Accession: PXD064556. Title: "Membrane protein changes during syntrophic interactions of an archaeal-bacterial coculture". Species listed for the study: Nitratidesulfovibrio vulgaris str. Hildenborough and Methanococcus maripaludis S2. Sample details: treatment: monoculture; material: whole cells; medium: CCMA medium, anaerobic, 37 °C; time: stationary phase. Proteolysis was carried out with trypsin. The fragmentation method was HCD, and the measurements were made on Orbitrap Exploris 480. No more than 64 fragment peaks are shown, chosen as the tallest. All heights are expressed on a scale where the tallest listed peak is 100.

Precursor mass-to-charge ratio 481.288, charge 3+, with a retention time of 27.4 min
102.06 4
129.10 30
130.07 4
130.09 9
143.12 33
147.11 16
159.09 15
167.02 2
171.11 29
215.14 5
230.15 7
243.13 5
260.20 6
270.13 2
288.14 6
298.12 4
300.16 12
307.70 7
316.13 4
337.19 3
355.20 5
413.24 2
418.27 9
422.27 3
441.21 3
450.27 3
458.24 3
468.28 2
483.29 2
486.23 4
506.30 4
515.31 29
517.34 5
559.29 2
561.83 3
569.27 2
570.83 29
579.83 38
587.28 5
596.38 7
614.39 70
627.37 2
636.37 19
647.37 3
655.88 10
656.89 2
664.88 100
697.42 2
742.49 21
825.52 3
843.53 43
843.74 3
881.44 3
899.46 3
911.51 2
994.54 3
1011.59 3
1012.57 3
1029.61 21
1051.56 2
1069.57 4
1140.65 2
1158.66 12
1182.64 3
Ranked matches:
1) LGIEWTKPVGTIK	99%
Modified residues: none | Elemental formula: C68H112N16O18 | Explained intensity: 91% | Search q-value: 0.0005 | Protein match: 5,10-methylenetetrahydromethanopterin reductase (mer, Q6M159) | Position in protein: 103-115 | Neutral mass: 1440.842 Da
Ion assignments: 102.06 -> Imm-E; 129.10 -> y1-H2O; 130.09 -> y1-NH3; 143.12 -> a2; 147.11 -> y1; 159.09 -> Imm-W; 171.11 -> b2; 215.14 -> internal-TI; 230.15 -> internal-TK; 243.13 -> internal-IE; 260.20 -> y2; 270.13 -> internal-WT-H2O; 288.14 -> internal-WT; 298.12 -> internal-EW-H2O; 300.16 -> internal-GIE; 307.70 -> y6++; 316.13 -> internal-EW; 355.20 -> internal-PVGT; 413.24 -> b4; 418.27 -> y4; 422.27 -> y8++; 468.28 -> internal-PVGTI; 486.23 -> internal-GIEW; 506.30 -> y9-H2O++; 515.31 -> y9++; 517.34 -> y5; 570.83 -> y10-H2O++; 579.83 -> y10++; 596.38 -> y6-H2O; 614.39 -> y6; 627.37 -> y11-H2O++; 636.37 -> y11++; 655.88 -> y12-H2O++; 664.88 -> y12++; 742.49 -> y7; 825.52 -> y8-H2O; 843.53 -> y8; 1011.59 -> y9-H2O; 1029.61 -> y9; 1140.65 -> y10-H2O; 1158.66 -> y10